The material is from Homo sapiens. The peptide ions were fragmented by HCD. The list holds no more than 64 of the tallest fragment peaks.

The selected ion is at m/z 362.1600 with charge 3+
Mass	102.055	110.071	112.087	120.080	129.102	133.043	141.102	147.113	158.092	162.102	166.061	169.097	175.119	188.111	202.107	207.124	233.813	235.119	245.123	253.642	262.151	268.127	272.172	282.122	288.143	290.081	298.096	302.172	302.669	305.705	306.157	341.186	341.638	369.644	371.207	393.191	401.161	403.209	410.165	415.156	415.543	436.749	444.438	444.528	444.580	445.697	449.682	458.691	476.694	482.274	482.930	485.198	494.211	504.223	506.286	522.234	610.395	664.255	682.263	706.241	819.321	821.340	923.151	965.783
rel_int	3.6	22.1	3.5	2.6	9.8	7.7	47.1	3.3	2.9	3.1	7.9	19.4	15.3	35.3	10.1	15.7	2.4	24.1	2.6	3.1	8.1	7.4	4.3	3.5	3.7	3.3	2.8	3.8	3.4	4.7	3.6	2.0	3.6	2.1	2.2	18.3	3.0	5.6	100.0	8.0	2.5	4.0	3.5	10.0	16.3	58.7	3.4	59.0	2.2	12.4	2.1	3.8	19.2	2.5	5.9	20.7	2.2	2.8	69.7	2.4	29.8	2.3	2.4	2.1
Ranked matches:
1) PAPHC[Carbamidomethyl]EMSR, probability 99%
Mods: carbamidomethylation on C5 | Precursor error: -0.7 ppm | Intensity explained: 69% | Backbone bonds with an ion: 8 of 8 | Protein match: Tapasin (TAPBP, O15533) | Protein positions: 87-95 | Protein's organism: Homo sapiens | Order taken from the database: none
Labelled peaks:
  102.055 immonium E
  110.071 immonium H
  112.087 immonium R-NH3
  133.043 immonium C(cam)
  141.102 a2
  158.092 y1-NH3
  169.097 b2
  175.119 y1
  202.107 b4^2+
  207.124 internal-PH-CO
  235.119 internal-PH
  245.123 y2-NH3
  262.151 y2
  282.122 b5^2+
  290.081 internal-C[Carbamidomethyl]E
  298.096 internal-HC[Carbamidomethyl]
  306.157 internal-APH
  341.638 y5^2+
  393.191 y3
  401.161 y6-H2O^2+
  403.209 b4
  410.165 y6^2+
  449.682 y7-H2O^2+
  458.691 y7^2+
  494.211 y8^2+
  504.223 y4-H2O
  522.234 y4
  664.255 y5-H2O
  682.263 y5
  819.321 y6